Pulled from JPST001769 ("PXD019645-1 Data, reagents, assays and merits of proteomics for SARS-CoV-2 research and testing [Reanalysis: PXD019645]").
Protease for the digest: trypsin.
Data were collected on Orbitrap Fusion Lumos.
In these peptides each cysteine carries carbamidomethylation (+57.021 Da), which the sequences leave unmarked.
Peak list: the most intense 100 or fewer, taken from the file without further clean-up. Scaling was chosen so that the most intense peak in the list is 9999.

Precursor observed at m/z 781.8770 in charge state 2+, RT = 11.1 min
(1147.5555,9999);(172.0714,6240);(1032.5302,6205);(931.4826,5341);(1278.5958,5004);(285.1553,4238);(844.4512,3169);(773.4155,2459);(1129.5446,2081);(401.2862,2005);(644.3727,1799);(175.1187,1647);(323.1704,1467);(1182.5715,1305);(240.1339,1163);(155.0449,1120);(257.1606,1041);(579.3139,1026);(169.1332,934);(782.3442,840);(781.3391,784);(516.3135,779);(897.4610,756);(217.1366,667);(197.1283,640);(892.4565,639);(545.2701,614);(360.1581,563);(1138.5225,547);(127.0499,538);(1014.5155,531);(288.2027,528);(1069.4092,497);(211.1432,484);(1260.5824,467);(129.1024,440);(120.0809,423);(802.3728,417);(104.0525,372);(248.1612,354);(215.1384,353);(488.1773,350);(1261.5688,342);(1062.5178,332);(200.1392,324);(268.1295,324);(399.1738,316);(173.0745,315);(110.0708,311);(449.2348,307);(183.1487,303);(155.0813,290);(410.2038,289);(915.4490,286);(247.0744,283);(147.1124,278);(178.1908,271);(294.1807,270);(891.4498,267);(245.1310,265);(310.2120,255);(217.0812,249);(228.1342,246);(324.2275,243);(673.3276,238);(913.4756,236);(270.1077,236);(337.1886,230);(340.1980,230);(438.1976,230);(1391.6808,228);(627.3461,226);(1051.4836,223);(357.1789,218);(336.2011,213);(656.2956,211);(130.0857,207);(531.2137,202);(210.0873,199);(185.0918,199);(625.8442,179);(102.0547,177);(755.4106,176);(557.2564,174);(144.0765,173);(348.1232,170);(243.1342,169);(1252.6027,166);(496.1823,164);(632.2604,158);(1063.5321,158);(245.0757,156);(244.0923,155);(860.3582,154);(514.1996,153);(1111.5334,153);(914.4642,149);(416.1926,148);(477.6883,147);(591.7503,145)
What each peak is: 175.1187 -> y(1) +R; 288.2027 -> y(2) +I; 401.2862 -> y(3) +L; 516.3135 -> y(4) +D; 644.3727 -> y(5) +Q; 773.4155 -> y(6) +E; 844.4512 -> y(7) +A; 931.4826 -> y(8) +S; 1032.5302 -> y(9) +T; 1147.5555 -> y(10) +D; 1278.5958 -> y(11) +M; 1391.6808 -> y(12) +L; 172.0714 -> b(2) +GN; 285.1553 -> b(3) +L; 416.1926 -> b(4) +M; 627.3461 -> y(5)-NH3; 755.4106 -> y(6)-H2O; 913.4756 -> y(8)-H2O; 914.4642 -> y(8)-NH3; 1014.5155 -> y(9)-H2O; 1129.5446 -> y(10)-H2O; 1260.5824 -> y(11)-H2O; 1261.5688 -> y(11)-NH3; 155.0449 -> b(2)-NH3; 268.1295 -> b(3)-NH3; 514.1996 -> b(5)-NH3; 144.0765 -> a(2); 257.1606 -> a(3); 200.1392 -> internal NL-CO; 217.0812 -> internal DT; 217.1366 -> internal LM-CO; 228.1342 -> internal NL; 244.0923 -> internal QD; 245.1310 -> internal LM; 247.0744 -> internal MD; 348.1232 -> internal MDT; 357.1789 -> internal QDL; 360.1581 -> internal LMD; 102.0547 -> Imm-E; 104.0525 -> Imm-M; 173.0745 -> b(2) 13C
Top hit: GNLMDTSAEQDLIR
Match probability: 99%
Theoretical neutral mass: 1561.7406 Da
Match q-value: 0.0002